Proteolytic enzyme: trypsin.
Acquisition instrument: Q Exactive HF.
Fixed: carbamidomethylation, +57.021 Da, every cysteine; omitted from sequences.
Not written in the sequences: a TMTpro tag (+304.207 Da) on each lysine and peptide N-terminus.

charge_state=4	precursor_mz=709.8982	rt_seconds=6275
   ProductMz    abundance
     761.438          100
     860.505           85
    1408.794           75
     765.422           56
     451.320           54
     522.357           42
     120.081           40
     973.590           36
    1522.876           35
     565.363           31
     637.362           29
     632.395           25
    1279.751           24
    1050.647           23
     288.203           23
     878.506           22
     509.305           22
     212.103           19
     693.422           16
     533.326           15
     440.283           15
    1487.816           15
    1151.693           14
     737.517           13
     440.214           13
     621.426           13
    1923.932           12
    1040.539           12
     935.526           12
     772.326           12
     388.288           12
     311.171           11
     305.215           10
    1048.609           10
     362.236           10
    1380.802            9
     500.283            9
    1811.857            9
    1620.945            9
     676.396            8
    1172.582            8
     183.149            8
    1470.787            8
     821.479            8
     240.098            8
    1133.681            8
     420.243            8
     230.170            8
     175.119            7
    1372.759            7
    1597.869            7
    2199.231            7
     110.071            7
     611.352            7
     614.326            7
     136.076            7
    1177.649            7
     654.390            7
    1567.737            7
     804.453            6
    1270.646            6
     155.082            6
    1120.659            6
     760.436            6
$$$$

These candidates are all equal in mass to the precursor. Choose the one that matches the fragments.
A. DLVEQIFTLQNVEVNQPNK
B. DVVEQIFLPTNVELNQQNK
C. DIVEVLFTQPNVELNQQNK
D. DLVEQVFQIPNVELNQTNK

Option C.

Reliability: 99%
Assignments: 120.081 imm F; 212.103 internal-PN; 305.215 tag ion; 311.171 internal-PNV; 420.243 b1; 440.214 internal-PNVE; 451.320 y1; 533.326 b2; 565.363 y2; 632.395 b3; 676.396 y3-NH3; 693.422 y3; 761.438 b4; 804.453 y4-NH3; 821.479 y4; 860.505 b5; 935.526 y5; 973.590 b6; 1048.609 y6; 1120.659 b7; 1177.649 y7; 1372.759 y9-H2O; 1470.787 y10-NH3; 1487.816 y10; 1597.869 y11-H2O